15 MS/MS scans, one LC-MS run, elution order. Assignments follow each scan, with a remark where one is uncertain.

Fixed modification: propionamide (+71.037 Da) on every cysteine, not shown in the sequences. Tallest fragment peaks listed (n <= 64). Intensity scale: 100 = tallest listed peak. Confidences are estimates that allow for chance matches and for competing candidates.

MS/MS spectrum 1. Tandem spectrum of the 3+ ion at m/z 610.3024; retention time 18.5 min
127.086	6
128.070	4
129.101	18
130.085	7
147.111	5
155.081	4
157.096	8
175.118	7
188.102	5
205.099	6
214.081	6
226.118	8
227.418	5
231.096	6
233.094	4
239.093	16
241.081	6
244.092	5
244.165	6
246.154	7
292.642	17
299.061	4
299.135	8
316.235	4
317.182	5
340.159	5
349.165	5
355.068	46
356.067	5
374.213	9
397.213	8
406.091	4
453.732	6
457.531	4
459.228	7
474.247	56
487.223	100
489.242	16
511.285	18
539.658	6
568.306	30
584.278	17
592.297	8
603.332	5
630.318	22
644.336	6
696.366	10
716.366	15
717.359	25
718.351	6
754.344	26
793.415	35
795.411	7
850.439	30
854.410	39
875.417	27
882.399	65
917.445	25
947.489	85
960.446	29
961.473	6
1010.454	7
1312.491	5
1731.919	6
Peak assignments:
- 147.11: y1
- 244.17: y2
- 511.29: y5
- 568.31: y6
- 696.37: y7
- 793.42: y8
- 397.21: y8 2+
- 850.44: y9
- 947.49: y10
- 474.25: y10 2+
- 487.22: b5
- 584.28: b6
- 292.64: b6 2+
- 349.17: b7 2+
- 754.34: b8
- 882.40: b9
- 129.10: y1-H2O
- 130.09: y1-NH3
- 340.16: b7-H2O 2+
- 459.23: a5
- 854.41: a9
- 127.09: int(GP-CO)
- 155.08: int(GP)
- 226.12: int(QP)
- 299.14: int(P(+15.99)GQ)
Putative peptide: RGESGPP(+15.99)GQPGPQGPP(+15.99)GPK
Certainty: 0.65
Other contenders: -

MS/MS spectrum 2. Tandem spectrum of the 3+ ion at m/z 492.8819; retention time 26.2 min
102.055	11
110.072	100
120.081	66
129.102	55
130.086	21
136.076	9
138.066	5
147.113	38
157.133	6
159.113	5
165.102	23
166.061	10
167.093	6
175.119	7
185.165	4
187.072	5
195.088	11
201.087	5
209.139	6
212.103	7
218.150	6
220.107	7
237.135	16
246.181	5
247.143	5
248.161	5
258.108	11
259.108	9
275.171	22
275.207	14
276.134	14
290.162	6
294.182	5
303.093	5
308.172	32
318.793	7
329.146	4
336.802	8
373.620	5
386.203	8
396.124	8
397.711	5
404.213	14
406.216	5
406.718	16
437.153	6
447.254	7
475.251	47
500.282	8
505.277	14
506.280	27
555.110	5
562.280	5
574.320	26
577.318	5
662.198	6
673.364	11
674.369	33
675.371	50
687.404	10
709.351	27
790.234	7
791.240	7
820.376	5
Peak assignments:
- 147.11: y1
- 218.15: y2
- 275.17: y3
- 404.21: y4
- 475.25: y5
- 574.32: y6
- 687.40: y7
- 237.14: b2
- 308.17: b3
- 790.23: b7
- 129.10: y1-H2O
- 130.09: y1-NH3
- 386.20: y4-H2O
- 290.16: b3-H2O
- 209.14: a2
- 258.11: int(AEG)
- 329.15: int(AEGA)
- 102.06: immonium E
- 110.07: immonium H
- 791.24: b7 13C
Putative peptide: VHAENGELVAEGAK and an iron(III) ion in place of three protons (+52.911 Da), position not fixed by the fragments
Certainty: 0.90
Other contenders: -

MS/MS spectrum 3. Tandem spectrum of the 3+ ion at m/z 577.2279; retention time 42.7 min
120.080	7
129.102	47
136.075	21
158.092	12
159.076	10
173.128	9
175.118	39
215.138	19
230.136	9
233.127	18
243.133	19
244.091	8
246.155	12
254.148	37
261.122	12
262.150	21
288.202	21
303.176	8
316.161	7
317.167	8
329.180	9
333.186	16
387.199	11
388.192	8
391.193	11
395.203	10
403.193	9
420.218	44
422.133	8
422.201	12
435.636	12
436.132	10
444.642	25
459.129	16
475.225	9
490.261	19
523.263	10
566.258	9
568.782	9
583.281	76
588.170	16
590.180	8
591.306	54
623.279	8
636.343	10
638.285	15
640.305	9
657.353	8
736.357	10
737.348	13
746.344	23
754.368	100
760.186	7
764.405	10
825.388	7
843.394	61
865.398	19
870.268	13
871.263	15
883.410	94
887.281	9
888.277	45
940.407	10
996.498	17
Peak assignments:
- 175.12: y1
- 246.16: y2
- 333.19: y3
- 420.22: y4
- 583.28: y5
- 746.34: y6
- 843.39: y7
- 422.20: y7 2+
- 158.09: y1-NH3
- 316.16: y3-NH3
- 403.19: y4-NH3
- 566.26: y5-NH3
- 825.39: y7-H2O
- 940.41: y8-NH3
- 387.20: b3-H2O
- 120.08: immonium F
- 136.08: immonium Y
Putative peptide: KFEEEGNPYYSSAR + an iron(III) ion in place of three protons (+52.911 Da) (site open)
Certainty: 0.90
Other contenders: -

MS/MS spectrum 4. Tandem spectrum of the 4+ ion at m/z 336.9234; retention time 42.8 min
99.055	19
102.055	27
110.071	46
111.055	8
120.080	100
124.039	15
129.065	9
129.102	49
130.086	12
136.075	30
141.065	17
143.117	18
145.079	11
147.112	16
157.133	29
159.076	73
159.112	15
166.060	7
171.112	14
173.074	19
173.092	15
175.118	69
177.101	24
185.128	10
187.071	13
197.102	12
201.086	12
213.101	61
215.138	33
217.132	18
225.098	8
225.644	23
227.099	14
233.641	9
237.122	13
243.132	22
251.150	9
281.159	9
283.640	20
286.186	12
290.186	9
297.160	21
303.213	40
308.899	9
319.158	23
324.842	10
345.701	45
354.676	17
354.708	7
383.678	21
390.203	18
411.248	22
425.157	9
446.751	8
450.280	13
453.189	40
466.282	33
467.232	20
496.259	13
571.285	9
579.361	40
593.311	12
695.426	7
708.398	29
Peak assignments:
- 175.12: y1
- 303.21: y2
- 450.28: y3
- 225.64: y3 2+
- 390.20: y6 2+
- 453.19: b4
- 227.10: b4 2+
- 283.64: b5 2+
- 319.16: b6 2+
- 383.68: b7 2+
- 286.19: y2-NH3
- 217.13: y3-NH3 2+
- 281.16: y4-H2O 2+
- 102.06: immonium E
- 110.07: immonium H
- 120.08: immonium F
Putative peptide: M(+15.99)VS(-18.01)HLAEEFKR
Certainty: 0.80
Other contenders: -

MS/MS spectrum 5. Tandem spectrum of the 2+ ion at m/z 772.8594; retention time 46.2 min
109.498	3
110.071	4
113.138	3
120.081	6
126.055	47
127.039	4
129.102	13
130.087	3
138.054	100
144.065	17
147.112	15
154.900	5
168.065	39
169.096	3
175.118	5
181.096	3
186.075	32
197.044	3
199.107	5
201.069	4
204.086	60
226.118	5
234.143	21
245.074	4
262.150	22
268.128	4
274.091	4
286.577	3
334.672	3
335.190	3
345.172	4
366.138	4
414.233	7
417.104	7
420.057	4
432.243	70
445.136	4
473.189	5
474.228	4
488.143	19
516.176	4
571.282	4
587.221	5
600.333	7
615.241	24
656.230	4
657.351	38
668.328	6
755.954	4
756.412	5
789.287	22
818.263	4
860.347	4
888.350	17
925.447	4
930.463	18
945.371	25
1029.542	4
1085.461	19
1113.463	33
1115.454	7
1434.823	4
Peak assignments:
- 147.11: y1
- 234.14: y2
- 335.19: y3
- 432.24: y4
- 600.33: y6
- 657.35: y7
- 756.41: y8
- 930.46: y9
- 1029.54: y10
- 445.14: b4
- 516.18: b5
- 615.24: b6
- 789.29: b7
- 888.35: b8
- 945.37: b9
- 1113.46: b11
- 129.10: y1-H2O
- 130.09: y1-NH3
- 414.23: y4-H2O
- 201.07: b2-H2O
- 226.12: int(GPA)
Putative peptide: M(+15.99)AD(-18.01)EAVCVGPAPTSK
Certainty: 0.50
Other contenders: M(+15.99)ADE(-18.01)AVCVGPAPTSK (confidence 0.30)

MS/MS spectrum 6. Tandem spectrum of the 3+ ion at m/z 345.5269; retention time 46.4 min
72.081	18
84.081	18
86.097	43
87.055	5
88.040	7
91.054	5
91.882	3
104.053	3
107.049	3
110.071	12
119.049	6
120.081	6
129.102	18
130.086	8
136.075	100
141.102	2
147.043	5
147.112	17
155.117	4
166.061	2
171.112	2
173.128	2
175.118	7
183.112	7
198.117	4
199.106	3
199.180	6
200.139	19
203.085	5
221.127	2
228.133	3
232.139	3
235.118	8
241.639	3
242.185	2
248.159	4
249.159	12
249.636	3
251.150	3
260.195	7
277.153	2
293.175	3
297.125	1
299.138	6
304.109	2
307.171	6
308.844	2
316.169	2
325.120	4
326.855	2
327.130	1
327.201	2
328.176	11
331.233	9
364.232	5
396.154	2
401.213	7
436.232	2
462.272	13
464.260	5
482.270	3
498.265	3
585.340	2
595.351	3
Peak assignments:
- 147.11: y1
- 248.16: y2
- 482.27: y4
- 241.64: y4 2+
- 595.35: y5
- 327.13: b2
- 129.10: y1-H2O
- 130.09: y1-NH3
- 327.20: y3-H2O
- 464.26: y4-H2O
- 299.14: a2
- 171.11: int(PT-CO)
- 199.11: int(PT)
- 235.12: int(HP)
- 249.16: int(YL-CO)
- 251.15: int(IH)
- 277.15: int(YL)
- 364.23: int(LIH)
- 84.08: immonium K-NH3
- 86.10: immonium L/I
- 110.07: immonium H
- 136.08: immonium Y
Putative peptide: YYLIHPTK
Certainty: 0.75
Other contenders: -

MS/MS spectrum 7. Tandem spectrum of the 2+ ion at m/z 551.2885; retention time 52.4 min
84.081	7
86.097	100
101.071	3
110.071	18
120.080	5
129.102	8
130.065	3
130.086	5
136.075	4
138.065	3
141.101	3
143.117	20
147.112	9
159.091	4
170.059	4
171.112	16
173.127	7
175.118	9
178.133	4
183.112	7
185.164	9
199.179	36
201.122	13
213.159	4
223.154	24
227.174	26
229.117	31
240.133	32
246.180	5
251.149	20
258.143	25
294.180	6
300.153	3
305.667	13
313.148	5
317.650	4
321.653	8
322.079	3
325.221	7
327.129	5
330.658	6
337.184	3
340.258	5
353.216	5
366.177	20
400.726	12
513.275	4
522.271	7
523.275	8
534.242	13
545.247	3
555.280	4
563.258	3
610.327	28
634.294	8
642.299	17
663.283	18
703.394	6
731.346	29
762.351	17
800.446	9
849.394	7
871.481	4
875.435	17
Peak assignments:
- 175.12: y1
- 634.29: y5
- 317.65: y5 2+
- 731.35: y6
- 366.18: y6 2+
- 171.11: b2
- 258.14: b3
- 240.13: b3-H2O
- 353.22: b4-H2O
- 143.12: a2
- 86.10: immonium L/I
Putative peptide: GLSLPP(+15.99)ACTR
Certainty: 0.60
Other contenders: -

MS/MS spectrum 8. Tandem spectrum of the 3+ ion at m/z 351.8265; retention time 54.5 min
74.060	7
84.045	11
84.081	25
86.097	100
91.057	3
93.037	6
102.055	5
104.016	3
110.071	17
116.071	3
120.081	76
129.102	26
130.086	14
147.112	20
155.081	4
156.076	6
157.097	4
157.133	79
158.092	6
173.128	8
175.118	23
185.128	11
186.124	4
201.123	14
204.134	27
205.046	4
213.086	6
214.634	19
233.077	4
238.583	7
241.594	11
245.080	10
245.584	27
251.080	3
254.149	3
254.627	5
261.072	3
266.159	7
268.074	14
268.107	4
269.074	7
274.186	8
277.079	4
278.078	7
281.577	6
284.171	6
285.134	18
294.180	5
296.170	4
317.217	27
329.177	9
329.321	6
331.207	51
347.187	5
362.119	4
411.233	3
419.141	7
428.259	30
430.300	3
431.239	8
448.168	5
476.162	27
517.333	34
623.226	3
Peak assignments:
- 147.11: y1
- 74.06: y1 2+
- 284.17: y2
- 431.24: y3
- 362.12: b3
- 419.14: b4
- 476.16: b5
- 623.23: b6
- 129.10: y1-H2O
- 130.09: y1-NH3
- 266.16: y2-H2O
- 261.07: b2-H2O
- 448.17: a5
- 84.08: immonium K-NH3
- 110.07: immonium H
- 120.08: immonium F
Putative peptide: M(+15.99)MT(-18.01)GGFFHK
Certainty: 0.35
Other contenders: MM(+15.99)T(-18.01)GGFFHK (confidence 0.15)

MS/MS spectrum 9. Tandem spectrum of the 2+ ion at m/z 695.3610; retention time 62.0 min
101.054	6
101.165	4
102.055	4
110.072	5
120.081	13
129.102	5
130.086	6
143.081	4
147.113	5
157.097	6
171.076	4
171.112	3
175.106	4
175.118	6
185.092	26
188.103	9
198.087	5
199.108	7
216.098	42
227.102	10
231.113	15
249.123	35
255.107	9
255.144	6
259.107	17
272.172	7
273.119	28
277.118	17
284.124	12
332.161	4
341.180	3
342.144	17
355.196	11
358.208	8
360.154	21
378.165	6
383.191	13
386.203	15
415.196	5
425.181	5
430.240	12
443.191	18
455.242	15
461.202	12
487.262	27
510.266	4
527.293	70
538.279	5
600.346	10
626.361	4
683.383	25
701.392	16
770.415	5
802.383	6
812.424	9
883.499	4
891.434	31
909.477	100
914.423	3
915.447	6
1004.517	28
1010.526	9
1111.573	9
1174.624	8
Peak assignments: no assignments
Putative peptide: no reliable match

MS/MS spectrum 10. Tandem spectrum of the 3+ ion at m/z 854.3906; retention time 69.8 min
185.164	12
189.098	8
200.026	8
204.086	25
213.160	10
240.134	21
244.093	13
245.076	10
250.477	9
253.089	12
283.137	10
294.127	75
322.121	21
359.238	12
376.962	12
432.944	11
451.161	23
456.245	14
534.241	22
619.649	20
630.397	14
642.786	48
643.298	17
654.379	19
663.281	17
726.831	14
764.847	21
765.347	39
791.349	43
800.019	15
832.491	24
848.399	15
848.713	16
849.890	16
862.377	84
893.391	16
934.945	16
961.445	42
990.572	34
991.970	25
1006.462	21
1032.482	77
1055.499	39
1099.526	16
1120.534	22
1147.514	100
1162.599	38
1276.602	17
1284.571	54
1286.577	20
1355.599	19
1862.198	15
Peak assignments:
- 534.24: y4
- 663.28: y5
- 791.35: y6
- 862.38: y7
- 961.45: y8
- 1032.48: y9
- 1147.51: y10
- 1284.57: y11
- 642.79: y11 2+
- 1355.60: y12
- 1055.50: y19 2+
- 322.12: b2
- 451.16: b3
- 893.39: b7
- 1006.46: b8
- 1276.60: b11
- 764.85: b13 2+
- 849.89: b15 2+
- 294.13: a2
- 244.09: int(NE)
- 253.09: int(HD)
- 765.35: b13 2+ 13C
Putative peptide: CFEKNEAIQAAHDAVAQEGQCR selected as M+1
Certainty: 0.90
Other contenders: -

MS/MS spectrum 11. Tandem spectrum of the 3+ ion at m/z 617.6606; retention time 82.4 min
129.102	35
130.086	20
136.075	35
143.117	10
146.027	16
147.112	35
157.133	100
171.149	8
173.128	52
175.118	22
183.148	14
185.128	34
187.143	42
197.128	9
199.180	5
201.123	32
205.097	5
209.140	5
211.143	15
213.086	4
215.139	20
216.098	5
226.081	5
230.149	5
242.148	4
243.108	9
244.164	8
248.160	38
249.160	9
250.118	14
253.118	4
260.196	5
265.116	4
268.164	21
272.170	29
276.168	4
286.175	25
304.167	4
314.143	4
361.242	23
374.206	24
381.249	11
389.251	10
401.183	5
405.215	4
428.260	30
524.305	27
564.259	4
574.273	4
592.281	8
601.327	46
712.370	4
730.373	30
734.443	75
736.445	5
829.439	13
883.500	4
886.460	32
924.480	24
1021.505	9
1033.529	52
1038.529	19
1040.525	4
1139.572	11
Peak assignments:
- 147.11: y1
- 248.16: y2
- 361.24: y3
- 524.31: y4
- 924.48: y7
- 1038.53: y8
- 1139.57: y9
- 185.13: b2
- 286.18: b3
- 129.10: y1-H2O
- 130.09: y1-NH3
- 230.15: y2-H2O
- 1021.51: y8-NH3
- 268.16: b3-H2O
- 381.25: b4-H2O
- 157.13: a2
- 314.14: int(ANQ)
- 401.18: int(CP(+15.99)L)
- 136.08: immonium Y
Putative peptide: AITIANQTNCP(+15.99)LYITK
Certainty: 0.65
Other contenders: -

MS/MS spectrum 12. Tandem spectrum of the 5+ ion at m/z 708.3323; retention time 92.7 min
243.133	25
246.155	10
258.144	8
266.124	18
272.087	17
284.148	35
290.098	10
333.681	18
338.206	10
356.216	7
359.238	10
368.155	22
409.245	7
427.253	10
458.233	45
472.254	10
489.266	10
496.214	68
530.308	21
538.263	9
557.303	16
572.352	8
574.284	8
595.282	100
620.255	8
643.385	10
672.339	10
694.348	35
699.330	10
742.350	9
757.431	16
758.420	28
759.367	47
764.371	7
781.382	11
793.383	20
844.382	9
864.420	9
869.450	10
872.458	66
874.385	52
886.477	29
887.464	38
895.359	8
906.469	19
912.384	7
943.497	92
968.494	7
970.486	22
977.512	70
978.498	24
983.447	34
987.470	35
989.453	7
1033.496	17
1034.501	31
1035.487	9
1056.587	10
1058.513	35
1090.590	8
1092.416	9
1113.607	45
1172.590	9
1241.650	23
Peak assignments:
- 872.46: y10
- 943.50: y11
- 472.25: y11 2+
- 874.39: b9
- 895.36: b18-NH3 2+
Putative peptide: M(+15.99)EGGGKPNSSSNSRDDGNSVFPAKASATGAGPAAAEK selected as M+1
Certainty: 0.35
Other contenders: -

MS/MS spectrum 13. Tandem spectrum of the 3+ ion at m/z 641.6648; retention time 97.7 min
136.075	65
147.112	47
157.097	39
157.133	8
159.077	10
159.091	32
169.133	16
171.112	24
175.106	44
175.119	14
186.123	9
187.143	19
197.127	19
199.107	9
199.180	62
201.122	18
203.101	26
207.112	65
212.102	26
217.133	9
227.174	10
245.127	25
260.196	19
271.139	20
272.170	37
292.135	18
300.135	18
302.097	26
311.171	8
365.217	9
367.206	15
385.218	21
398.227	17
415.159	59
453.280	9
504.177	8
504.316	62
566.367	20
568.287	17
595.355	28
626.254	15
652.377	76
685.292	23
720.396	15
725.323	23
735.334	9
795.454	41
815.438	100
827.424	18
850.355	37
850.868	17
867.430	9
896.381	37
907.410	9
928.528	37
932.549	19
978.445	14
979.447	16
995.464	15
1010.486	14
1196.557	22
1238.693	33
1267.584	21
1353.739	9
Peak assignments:
- 147.11: y1
- 385.22: y3
- 595.36: y5
- 652.38: y6
- 815.44: y7
- 928.53: y8
- 1238.69: y11
- 157.10: b2
- 271.14: b3
- 685.29: b6
- 896.38: b8
- 995.46: b9
- 367.21: y3-H2O
- 311.17: int(PNV)
- 415.16: int(PW(+15.99)D)
- 626.25: int(PW(+15.99)DPN)
- 725.32: int(PW(+15.99)DPNV)
- 136.08: immonium Y
- 159.09: immonium W
Putative peptide: VGNPW(+15.99)DPNVLYGPLHTK
Certainty: 0.55
Other contenders: VGNP(+15.99)WDPNVLYGPLHTK (confidence 0.15)

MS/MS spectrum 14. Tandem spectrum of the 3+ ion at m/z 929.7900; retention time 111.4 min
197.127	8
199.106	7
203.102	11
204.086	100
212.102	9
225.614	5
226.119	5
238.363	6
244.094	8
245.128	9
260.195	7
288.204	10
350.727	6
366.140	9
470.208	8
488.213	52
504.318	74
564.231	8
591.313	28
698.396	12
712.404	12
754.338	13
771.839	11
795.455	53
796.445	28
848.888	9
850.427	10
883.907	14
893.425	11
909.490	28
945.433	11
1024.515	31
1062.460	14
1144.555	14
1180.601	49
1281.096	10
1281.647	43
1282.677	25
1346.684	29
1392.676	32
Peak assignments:
- 260.20: y2
- 504.32: y4
- 698.40: y6
- 795.46: y7
- 909.49: y8
- 1024.52: y9
- 1180.60: y11
- 1281.65: y12
- 1392.68: y13-NH3
- 199.11: int(TP)
- 212.10: int(NP)
- 245.13: int(PF)
Putative peptide: VTPN(+0.98)GYTLDQCIQTGVDNPGHPFIK selected as M+1
Certainty: 0.70
Other contenders: VTPNGYTLDQCIQTGVDNPGHPFIK selected as M+2 (confidence 0.10)

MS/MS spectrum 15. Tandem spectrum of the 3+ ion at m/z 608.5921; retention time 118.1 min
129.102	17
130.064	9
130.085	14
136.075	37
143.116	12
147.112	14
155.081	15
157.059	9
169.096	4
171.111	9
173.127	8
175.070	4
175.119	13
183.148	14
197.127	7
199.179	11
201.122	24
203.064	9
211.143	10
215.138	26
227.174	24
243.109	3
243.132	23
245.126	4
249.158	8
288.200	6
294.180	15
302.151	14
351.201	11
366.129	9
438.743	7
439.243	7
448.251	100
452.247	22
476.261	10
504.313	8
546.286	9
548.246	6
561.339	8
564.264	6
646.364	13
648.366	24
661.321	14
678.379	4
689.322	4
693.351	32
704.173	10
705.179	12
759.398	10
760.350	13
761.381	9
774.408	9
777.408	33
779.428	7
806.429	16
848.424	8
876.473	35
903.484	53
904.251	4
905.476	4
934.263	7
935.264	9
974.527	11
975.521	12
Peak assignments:
- 147.11: y1
- 294.18: y2
- 351.20: y3
- 448.25: y4
- 561.34: y5
- 648.37: y6
- 777.41: y7
- 203.06: b2
- 366.13: b3
- 934.26: b8
- 129.10: y1-H2O
- 130.09: y1-NH3
- 759.40: y7-H2O
- 175.07: a2
- 302.15: int(PGF)
- 136.08: immonium Y
Putative peptide: SDYISDEALESLPGFK + an iron(III) ion in place of three protons (+52.911 Da) (site open)
Certainty: 0.90
Other contenders: -

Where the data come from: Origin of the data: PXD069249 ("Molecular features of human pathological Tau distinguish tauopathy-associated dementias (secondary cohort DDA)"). The sample under study is from Homo sapiens. Sample conditions: material: brain tissue, Brodmann area 39; extract: sarkosyl-insoluble fraction; clinical group: corticobasal degeneration. Digested with trypsin. Which instrument and fragmentation? Q Exactive HF and HCD.